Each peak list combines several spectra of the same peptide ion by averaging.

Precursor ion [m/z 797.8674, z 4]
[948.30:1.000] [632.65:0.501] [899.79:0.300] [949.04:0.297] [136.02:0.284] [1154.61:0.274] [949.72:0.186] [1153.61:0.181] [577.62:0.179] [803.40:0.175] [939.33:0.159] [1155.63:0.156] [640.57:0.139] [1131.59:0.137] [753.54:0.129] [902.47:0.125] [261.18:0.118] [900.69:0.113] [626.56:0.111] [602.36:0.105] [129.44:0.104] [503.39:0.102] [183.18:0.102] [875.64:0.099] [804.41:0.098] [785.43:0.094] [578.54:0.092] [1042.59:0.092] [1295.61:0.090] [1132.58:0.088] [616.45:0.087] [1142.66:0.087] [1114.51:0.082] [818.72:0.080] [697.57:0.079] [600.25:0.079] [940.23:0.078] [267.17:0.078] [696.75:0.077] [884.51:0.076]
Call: EHMGFSNVNDYPPSDTLELSSDHLIENK
Match probability: 0.90
Modified residues: none
Matched intensity: 59%
Cleavages seen: 12 of 27
What each peak is: y(17) 2+ at 948.30, y(17) 3+ at 632.65, y(16) 2+ at 899.79, imm Y at 136.02, b(7) at 803.40, b(10) at 1131.59, y(6) at 753.54, b(8) at 902.47, y(2) at 261.18, b(5) at 602.36, y(4) at 503.39, b(7) isotope at 804.41, b(7)-H2O at 785.43, y(9) at 1042.59, b(10) isotope at 1132.58, y(5) at 616.45, b(10)-NH3 at 1114.51, y(16) 3+ at 600.25, b(2) at 267.17, b(12) 2+ at 696.75, b(8)-H2O at 884.51

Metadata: Biological source: Zea mays. Ions fragmented via HCD. Expect fragment mass errors of up to 0.5 m/z.